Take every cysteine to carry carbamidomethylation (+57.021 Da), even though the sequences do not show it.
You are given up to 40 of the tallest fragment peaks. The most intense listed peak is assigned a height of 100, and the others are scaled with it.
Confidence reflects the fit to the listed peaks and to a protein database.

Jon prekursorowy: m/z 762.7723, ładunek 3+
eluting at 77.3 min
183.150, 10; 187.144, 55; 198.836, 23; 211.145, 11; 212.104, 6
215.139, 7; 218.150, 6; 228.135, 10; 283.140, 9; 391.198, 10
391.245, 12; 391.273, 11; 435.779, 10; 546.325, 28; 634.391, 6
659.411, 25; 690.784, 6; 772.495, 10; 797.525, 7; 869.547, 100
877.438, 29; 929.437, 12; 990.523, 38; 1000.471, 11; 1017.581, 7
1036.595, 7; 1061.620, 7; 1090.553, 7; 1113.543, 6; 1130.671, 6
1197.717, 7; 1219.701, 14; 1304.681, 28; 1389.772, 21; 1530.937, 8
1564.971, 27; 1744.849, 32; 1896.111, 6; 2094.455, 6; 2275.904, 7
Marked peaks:
ion	m/z
y2	218.150
y6	546.325
y7	659.411
y8	772.495
y9	869.547
y13	1197.717
y21++	1036.595
b2	215.139
b8	877.438
b9	990.523
b13	1304.681
a2	187.144
int. LP-CO	183.150
int. LP	211.145
Possible sequences:
* TIQDGQIVIVGTGLPLIGASLAK with a sodium ion in place of a proton (+21.982 Da); the site is not settled (about even)
Precursor neutral mass: 2285.295 Da

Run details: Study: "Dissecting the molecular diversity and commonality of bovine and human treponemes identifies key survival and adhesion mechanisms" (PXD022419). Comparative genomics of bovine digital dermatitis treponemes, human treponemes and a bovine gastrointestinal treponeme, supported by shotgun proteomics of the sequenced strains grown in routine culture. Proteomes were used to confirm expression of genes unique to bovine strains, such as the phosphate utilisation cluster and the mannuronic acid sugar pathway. The sample: organism: Treponema phagedenis; material: cell pellet. Digestion: trypsin. The instrument was Q Exactive.